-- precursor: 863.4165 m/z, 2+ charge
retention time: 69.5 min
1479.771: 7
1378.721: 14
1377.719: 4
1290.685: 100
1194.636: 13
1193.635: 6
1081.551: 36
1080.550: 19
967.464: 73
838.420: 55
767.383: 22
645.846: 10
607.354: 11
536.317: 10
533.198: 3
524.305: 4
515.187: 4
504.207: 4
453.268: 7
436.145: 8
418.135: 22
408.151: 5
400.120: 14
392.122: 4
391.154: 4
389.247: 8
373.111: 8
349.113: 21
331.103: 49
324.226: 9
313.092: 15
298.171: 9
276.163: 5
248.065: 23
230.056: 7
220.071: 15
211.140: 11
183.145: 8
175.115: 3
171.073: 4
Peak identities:
- 1290.685: y_11
- 967.464: y_8
- 838.420: y_7
- 331.103: b_3-H2O
- 767.383: y_6
- 418.135: b_4-H2O
- 349.113: b_3
- 1080.550: y_9
- 220.071: a_2
- 607.354: y_5
- 645.846: y_11++
- 536.317: y_4
- 324.226: internal PLL
- 389.247: y_3
- 436.145: b_4
- 453.268: internal PLLE
- 230.056: b_2-H2O
- 1193.635: y_10
- 276.163: y_2
- 408.151: a_4
- 515.187: b_5-H2O
- 1377.719: y_12
- 524.305: internal PLLEA
- 533.198: b_5
Leading candidate: C[Carbamidomethyl]STSPLLEAC[Carbamidomethyl]AFLTR
Estimated probability: 99%
Lower-ranked matches: n/a
Chemical formula: C73H120N20O24S2 | Matched intensity: 73% | Bond coverage: 11 of 14 | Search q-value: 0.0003 | Observed mass: 1724.818 Da | Order not fixed by the main ion series: C1-T3, T14-R15

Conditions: The proteins had been digested by trypsin. Spectrometer: impact II.